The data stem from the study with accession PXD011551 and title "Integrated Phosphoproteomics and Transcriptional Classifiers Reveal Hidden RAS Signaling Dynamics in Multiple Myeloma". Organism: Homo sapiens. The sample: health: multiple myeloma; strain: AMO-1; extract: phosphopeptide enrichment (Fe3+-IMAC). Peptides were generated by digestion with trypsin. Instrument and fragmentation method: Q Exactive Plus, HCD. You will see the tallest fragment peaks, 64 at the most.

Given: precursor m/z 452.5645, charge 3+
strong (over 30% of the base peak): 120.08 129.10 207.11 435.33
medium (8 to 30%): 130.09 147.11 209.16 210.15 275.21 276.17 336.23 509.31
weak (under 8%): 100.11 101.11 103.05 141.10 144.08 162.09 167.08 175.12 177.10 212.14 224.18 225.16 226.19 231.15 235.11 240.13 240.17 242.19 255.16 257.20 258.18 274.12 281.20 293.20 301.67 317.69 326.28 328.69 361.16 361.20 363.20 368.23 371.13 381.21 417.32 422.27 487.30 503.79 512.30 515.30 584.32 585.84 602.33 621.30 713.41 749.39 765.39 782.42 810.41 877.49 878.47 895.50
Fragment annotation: K immonium 101.11, F immonium 120.08, y1-H2O 129.10, y1-NH3 130.09, y1 147.11, a2 207.11, b2 235.11, int KL 242.19, y4²⁺ 255.16, y2-H2O 257.20, y2-NH3 258.18, y2 275.21, int FK 276.17, b6-H3PO4²⁺ 301.67, y5²⁺ 328.69, b3 363.20, y3 422.27, y4 509.31, y9-H3PO4²⁺ 512.30, y10-H3PO4²⁺ 585.84, b6-H3PO4 602.33, b7-H3PO4 749.39, y7-H3PO4 782.42, y8-H3PO4 895.50
Match: SFKLS(+79.97)GFSFKK, probability 0.99
Calculated monoisotopic mass: 1354.6686 Da | Precursor error: +2.2 ppm | Backbone bonds with an ion: 7 of 10 | Protein match: Myristoylated alanine-rich C-kinase substrate (MARCKS, P29966) | Position in protein: 163-173 | Taxon: Homo sapiens